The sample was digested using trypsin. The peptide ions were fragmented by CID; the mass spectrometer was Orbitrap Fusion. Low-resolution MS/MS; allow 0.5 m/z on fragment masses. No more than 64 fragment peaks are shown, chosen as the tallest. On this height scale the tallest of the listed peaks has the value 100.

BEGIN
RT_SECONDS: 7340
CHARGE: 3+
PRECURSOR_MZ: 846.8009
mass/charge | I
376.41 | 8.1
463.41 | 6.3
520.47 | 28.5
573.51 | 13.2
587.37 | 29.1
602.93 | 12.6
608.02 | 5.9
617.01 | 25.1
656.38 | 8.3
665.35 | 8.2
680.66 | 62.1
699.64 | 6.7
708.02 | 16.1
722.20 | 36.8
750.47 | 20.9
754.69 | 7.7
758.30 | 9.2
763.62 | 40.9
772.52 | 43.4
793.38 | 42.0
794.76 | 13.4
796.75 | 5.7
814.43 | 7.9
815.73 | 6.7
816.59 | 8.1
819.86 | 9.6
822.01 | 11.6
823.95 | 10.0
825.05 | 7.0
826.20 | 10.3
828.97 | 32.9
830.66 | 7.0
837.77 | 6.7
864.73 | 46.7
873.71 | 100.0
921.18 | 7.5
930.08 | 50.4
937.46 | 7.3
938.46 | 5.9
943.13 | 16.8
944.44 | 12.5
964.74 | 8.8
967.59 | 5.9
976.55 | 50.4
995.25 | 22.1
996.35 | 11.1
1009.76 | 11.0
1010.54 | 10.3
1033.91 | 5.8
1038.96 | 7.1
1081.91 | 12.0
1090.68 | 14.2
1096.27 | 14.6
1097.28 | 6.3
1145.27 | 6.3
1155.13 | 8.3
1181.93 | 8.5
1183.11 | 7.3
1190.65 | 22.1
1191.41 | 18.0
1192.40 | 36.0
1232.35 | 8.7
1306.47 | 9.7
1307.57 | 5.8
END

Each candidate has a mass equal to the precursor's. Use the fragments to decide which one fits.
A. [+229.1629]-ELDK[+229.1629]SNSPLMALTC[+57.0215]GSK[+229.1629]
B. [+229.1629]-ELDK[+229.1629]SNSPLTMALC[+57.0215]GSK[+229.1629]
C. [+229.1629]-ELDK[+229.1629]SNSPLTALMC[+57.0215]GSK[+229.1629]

Choose B, [+229.1629]-ELDK[+229.1629]SNSPLTMALC[+57.0215]GSK[+229.1629].

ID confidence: 0.99
Identified fragments: 376.41 = y1; 463.41 = y2; 520.47 = y3; 573.51 = b6^2; 587.37 = b3; 617.01 = b7^2; 656.38 = b8-18^2; 665.35 = b8^2; 680.66 = y4; 722.20 = b9^2; 754.69 = y12^2; 763.62 = b10-18^2; 772.52 = b10^2; 793.38 = y5; 828.97 = b11-18^2; 864.73 = y6 or b12-18^2; 873.71 = b12^2; 921.18 = b13-18^2; 930.08 = b13^2; 944.44 = b4; 967.59 = y14-18^2; 976.55 = y14^2; 1038.96 = b15^2; 1081.91 = b16^2 or y16-18^2; 1090.68 = y16^2